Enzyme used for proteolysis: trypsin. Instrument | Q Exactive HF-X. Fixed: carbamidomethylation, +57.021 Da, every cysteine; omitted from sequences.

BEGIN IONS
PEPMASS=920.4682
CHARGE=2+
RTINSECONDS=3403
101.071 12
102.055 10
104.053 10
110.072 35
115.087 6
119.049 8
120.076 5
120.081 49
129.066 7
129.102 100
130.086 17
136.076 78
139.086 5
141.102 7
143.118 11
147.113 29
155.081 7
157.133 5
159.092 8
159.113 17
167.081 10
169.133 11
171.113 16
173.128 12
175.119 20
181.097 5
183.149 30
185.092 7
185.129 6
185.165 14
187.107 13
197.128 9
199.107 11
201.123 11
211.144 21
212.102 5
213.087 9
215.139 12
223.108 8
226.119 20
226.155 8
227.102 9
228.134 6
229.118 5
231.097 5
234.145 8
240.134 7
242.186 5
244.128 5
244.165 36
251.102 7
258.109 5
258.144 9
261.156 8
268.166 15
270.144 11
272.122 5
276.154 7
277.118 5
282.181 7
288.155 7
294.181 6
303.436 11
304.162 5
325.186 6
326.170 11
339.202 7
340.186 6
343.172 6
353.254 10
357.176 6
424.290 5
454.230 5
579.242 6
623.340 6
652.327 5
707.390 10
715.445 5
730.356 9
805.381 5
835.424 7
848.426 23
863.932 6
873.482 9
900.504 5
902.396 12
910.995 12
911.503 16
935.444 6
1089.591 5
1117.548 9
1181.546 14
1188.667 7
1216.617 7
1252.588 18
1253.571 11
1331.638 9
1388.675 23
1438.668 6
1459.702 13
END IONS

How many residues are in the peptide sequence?
Number of residues: 17.

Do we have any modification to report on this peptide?
No reportable modification.

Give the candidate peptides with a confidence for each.
LGPLAGDVEDHLSFLEK
Probability: 90%

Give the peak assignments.
imm(E) = 102.055 | imm(H) = 110.072 | imm(F) = 120.081 | y1-18 = 129.102 | y1-17 = 130.086 | a2 = 143.118 | y1 = 147.113 | b2 = 171.113 | y2-18 = 258.144 | b3 = 268.166 | internal-GDV = 272.122 | y2 = 276.154 | internal-PLA = 282.181 | internal-GPLA = 339.202 | internal-LAGD = 357.176 | internal-PLAGD = 454.230 | y5 = 623.340 | y13(2+) = 730.356 | y15(2+) = 835.424 | y16(2+) = 863.932 | y7 = 873.482 | y9 = 1117.548 | y10 = 1216.617 | y11 = 1331.638 | y12 = 1388.675 | y13 = 1459.702

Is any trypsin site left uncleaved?
Count: 0.

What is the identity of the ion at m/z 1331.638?
What appears at m/z 1331.638 is y11, namely the last 11 residues (DVEDHLSFLEK), charge 1+.

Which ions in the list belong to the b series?
b2 and b3.

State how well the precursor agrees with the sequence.
-10.6 ppm, based on a calculated m/z of 920.4780.